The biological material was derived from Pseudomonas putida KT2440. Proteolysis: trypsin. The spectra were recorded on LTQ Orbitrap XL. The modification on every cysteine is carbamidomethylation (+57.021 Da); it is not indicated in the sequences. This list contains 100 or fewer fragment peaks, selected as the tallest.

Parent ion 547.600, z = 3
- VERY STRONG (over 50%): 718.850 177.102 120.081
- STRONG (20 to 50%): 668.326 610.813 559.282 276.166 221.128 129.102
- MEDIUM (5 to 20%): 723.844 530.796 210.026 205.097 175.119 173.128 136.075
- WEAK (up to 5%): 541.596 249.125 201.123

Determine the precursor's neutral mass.
Mass (neutral) 1639.778 Da, computed as (m/z − 1.00728) × 3.

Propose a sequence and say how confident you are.
GFTDCFVRVPGETR - confident, 99%

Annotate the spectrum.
[(120.081, "Imm-F"), (718.850, "y12 2+"), (177.102, "a2"), (610.813, "y10 2+"), (668.326, "y11 2+"), (276.166, "y2"), (221.128, "int(FT-CO)"), (559.282, "y5"), (205.097, "b2"), (175.119, "y1"), (530.796, "y9 2+"), (249.125, "int(FT)"), (541.596, "precursor-H2O 3+")]

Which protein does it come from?
Phosphofructokinase (fruK, Q88PQ4), residues 77 to 90.

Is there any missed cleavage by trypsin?
1, on the C-terminal side of R8.

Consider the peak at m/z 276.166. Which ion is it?
m/z 276.166 represents y2, namely the last 2 residues (TR), charge 1+.